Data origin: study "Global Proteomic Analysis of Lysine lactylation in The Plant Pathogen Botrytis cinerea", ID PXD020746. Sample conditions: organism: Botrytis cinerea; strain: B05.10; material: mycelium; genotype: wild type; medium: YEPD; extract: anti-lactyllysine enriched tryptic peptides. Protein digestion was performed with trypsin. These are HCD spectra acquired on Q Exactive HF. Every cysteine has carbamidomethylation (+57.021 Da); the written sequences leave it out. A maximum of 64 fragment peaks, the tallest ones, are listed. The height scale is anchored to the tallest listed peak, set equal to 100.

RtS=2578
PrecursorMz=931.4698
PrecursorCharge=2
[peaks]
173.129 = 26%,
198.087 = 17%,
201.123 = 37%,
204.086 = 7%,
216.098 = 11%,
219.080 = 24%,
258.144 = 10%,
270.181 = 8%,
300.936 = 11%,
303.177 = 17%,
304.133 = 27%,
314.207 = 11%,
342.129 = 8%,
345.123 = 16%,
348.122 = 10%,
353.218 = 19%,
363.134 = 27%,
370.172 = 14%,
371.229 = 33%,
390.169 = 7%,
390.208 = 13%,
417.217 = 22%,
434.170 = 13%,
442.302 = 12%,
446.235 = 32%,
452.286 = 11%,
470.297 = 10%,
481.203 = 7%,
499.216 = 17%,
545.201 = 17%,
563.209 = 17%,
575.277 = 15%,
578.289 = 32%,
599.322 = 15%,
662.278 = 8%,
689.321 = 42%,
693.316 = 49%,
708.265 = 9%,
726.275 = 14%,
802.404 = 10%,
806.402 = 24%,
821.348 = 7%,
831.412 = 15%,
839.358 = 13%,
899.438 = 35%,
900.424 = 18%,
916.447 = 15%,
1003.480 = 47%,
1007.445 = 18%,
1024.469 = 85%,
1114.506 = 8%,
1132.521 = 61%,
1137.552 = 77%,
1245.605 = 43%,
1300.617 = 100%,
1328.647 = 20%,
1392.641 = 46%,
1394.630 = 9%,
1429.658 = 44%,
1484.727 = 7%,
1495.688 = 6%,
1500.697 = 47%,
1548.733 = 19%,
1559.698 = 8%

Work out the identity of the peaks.
446.24 -> y4, 575.28 -> y5 +E, 689.32 -> y6 +N, 802.40 -> y7 +I, 916.45 -> y8 +N, 1003.48 -> y9 +S, 1132.52 -> y10 +E, 1245.61 -> y11 +I, 1392.64 -> y12 +M(ox), 1548.73 -> y14 +GV, 831.41 -> y15^2 +I, 201.12 -> b2 +SI, 314.21 -> b3 +I, 371.23 -> b4 +G, 470.30 -> b5 +V, 258.14 -> y2-17, 1114.51 -> y10-18, 1328.65 -> y12-64, 1484.73 -> y14-64, 353.22 -> b4-18, 452.29 -> b5-18, 599.32 -> b6-18, 173.13 -> a2, 442.30 -> a5, 270.18 -> int IGV, 304.13 -> int GVM(ox), 390.17 -> int M(ox)IE, 417.22 -> int IGVM(ox)

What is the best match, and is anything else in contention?
SIIGVM(ox)IESNINEGNQK (prob. 99%)

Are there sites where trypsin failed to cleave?
Zero missed sites.

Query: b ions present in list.
b2, b3, b4 and b5.